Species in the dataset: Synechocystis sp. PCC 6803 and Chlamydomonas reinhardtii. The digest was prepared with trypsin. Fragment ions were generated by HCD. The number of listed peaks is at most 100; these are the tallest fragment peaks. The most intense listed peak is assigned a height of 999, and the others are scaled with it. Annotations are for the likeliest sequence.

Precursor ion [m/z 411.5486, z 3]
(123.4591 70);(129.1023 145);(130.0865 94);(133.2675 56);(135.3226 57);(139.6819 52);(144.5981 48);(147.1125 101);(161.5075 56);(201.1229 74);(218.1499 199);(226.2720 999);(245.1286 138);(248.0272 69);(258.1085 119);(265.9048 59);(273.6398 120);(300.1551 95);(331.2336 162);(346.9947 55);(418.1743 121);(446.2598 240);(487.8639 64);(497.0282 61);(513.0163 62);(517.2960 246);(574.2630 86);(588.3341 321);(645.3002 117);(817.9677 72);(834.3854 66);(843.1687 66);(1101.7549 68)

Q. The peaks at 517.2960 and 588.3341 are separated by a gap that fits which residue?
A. Peak-to-peak difference 71.0381; matches alanine (A), residue mass 71.0371.

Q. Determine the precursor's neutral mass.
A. First m/z − 1.00728, then × 3: 1231.624 Da.

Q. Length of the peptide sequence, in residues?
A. Number of residues: 12.

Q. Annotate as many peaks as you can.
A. 147.1125: y(1), 218.1499: y(2), 331.2336: y(3), 446.2598: y(4), 517.2960: y(5), 588.3341: y(6), 418.1743: b(3), 574.2630: b(5), 645.3002: b(6), 129.1023: y(1)-H2O, 130.0865: y(1)-NH3, 201.1229: y(2)-NH3, 258.1085: int AAD, 300.1551: int ADI

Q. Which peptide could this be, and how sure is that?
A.
- C(cam)KEVGAAADIAK | 99%

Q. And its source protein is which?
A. TROVE domain-containing protein (CHLRE_17g725750v5, A0A2K3CQL0, Chlamydomonas reinhardtii), residues 132 to 143.

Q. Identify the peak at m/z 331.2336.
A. mz=331.2336; ion=y(3); description=the last 3 residues (IAK), charge 1+

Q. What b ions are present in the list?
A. b3, b5 and b6.